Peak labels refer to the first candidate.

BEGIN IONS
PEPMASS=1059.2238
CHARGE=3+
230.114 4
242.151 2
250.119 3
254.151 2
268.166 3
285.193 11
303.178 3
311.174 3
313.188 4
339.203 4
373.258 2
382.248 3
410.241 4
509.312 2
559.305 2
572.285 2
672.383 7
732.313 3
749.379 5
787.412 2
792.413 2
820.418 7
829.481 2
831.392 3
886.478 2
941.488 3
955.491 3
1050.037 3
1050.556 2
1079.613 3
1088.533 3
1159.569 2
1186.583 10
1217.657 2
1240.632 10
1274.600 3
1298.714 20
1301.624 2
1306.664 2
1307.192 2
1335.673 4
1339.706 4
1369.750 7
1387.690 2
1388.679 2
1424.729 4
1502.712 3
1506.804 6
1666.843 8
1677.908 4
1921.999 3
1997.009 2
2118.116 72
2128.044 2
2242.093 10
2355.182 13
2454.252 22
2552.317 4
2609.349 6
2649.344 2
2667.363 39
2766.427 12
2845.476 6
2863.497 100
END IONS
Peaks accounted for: 303.178 y3 +GAR, 559.305 y6 +AAN, 672.383 y7 +I, 787.412 y8 +D, 886.478 y9 +V, 1186.583 y12 +NGE, 1301.624 y13 +D, 1997.009 y19, 2128.044 y20 +M, 2242.093 y21 +N, 2355.182 y22 +I, 2454.252 y23 +V, 2667.363 y26 +GGV, 2766.427 y27 +V, 2863.497 y28 +P, 313.188 b4, 410.241 b5 +P, 509.312 b6 +V, 2649.344 y26-H2O, 2845.476 y28-H2O, 285.193 a4, 382.248 a5, 242.151 internal-AGL, 254.151 internal-PVG, 268.166 internal-GLP, 311.174 internal-PVGG, 339.203 internal-AGLP
Peptide candidates:
  AAGLPVGGVVINMTRPEVLDNGEVDIAANGAR: 90%
Formula: C135H227N41O45S | Theoretical neutral mass: 3174.6455 Da | Mass error: +1.3 ppm | Intensity explained: 56% | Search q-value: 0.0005 | Taxon: Streptomyces rimosus | Neutral mass: 3174.650 Da | Residues whose order the peaks leave open: A1-L4, G7-V9, T14-L19, N21-E23, A27-N29, G30-R32

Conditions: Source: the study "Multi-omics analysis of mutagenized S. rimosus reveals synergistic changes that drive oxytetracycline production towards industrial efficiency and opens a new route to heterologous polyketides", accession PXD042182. Source species: Streptomyces rimosus subsp. rimosus. Experimental condition: material: cells. Protease for the digest: trypsin. What were the spectra measured on? Q Exactive HF. Where isotope peaks gave a fragment's charge, it was converted to its singly charged m/z.